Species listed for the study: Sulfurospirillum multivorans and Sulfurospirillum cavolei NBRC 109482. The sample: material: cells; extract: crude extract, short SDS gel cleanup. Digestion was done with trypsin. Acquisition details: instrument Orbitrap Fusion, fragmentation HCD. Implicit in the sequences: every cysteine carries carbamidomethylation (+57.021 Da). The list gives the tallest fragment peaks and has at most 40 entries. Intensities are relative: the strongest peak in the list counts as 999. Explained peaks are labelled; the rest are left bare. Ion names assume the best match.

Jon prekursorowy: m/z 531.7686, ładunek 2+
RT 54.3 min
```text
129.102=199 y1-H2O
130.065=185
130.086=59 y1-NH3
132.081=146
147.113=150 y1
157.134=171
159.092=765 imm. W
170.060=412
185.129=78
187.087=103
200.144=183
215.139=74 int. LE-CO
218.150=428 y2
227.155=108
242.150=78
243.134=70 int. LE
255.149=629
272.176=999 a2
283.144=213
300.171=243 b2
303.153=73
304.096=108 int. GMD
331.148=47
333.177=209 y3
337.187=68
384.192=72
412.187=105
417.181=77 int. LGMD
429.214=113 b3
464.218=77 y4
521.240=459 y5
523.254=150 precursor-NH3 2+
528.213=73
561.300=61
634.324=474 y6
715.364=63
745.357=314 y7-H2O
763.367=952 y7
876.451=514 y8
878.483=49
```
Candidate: WLELGMDAK, probability 0.99
Formula: C48H75N11O14S
Theoretical neutral mass: 1061.5216 Da
Mass error: +1.0 ppm
Matched intensity: 69%
Protein match: Carbonic anhydrase (cynT, A0AA86AN79)
Species: Sulfurospirillum multivorans
Order taken from the database: none